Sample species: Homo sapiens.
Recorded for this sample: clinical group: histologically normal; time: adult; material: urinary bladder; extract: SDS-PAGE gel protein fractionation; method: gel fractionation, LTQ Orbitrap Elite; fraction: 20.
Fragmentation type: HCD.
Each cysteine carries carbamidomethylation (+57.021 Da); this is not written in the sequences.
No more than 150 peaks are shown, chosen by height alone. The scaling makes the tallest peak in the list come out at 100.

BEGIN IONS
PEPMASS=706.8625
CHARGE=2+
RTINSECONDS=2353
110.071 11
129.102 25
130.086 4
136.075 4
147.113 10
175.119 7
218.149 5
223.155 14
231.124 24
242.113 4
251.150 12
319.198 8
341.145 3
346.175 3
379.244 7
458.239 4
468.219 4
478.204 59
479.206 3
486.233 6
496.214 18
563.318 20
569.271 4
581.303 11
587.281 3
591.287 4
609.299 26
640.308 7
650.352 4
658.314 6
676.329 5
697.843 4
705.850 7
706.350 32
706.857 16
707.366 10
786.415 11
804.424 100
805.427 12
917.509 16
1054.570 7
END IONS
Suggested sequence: DDKHIPGSPFTAK - confident
Elemental formula: C63H97N17O20 | Precursor error: +0.6 ppm | Explained intensity: 79% | Bonds covered: 8 of 12 | Protein: Filamin-C (FLNC, Q14315) | Position in protein: 1933-1945 | Measured neutral mass: 1411.710 Da | Order not fixed by the main ion series: D1-K3, P6-G7, P9-F10
Assignments: y(1) (147.113) | y(2) (218.149) | y(3) (319.198) | y(5) (563.318) | y(6) (650.352) | y(8) (804.424) | y(9) (917.509) | y(10) (1054.570) | b(4) (496.214) | b(5) (609.299) | y(1)-H2O (129.102) | y(1)-NH3 (130.086) | y(8)-H2O (786.415) | b(3)-H2O (341.145) | b(4)-H2O (478.204) | b(5)-H2O (591.287) | a(4) (468.219) | a(5) (581.303) | p²⁺ (706.857) | int. HI-CO (223.155) | int. PGS (242.113) | int. HI (251.150) | int. PFT (346.175) | int. KHI (379.244) | int. PGSPF (486.233) | int. PGSPFT (587.281) | imm. H (110.071) | b(4)-H2O 13C (479.206) | y(8) 13C (805.427)